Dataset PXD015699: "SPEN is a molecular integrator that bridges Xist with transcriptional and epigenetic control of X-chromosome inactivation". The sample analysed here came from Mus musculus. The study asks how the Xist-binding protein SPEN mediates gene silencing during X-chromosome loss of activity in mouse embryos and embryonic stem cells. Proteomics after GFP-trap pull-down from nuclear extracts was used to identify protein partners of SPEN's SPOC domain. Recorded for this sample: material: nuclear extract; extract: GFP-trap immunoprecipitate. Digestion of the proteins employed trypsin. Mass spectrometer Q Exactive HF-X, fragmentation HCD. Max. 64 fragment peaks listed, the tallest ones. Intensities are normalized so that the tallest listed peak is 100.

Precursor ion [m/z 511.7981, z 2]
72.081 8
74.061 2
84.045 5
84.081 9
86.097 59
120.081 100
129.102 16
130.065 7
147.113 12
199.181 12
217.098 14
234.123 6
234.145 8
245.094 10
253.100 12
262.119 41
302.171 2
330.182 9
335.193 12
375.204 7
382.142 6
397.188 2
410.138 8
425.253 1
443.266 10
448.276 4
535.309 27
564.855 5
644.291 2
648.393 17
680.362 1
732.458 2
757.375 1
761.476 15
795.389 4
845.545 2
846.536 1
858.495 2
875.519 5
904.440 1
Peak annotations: 120.081 = imm. F; 86.097 = imm. L/I; 262.119 = b2; 535.309 = y5; 648.393 = y6; 129.102 = y1-H2O; 761.476 = y7; 147.113 = y1; 335.193 = y3; 245.094 = b2-NH3; 84.081 = imm. K-NH3; 234.145 = y2; 375.204 = b3; 234.123 = a2; 875.519 = y8; 448.276 = y4; 74.061 = imm. T; 302.171 = int. SLT; 858.495 = y8-NH3
Peptide candidates:
#1 FNLISLTSK (99%)
Modifications: none; Formula: C47H79N11O14; Calculated mass: 1021.5808 Da; Error: +0.8 ppm; Cleavages seen: 8 of 8; Neutral mass: 1021.582 Da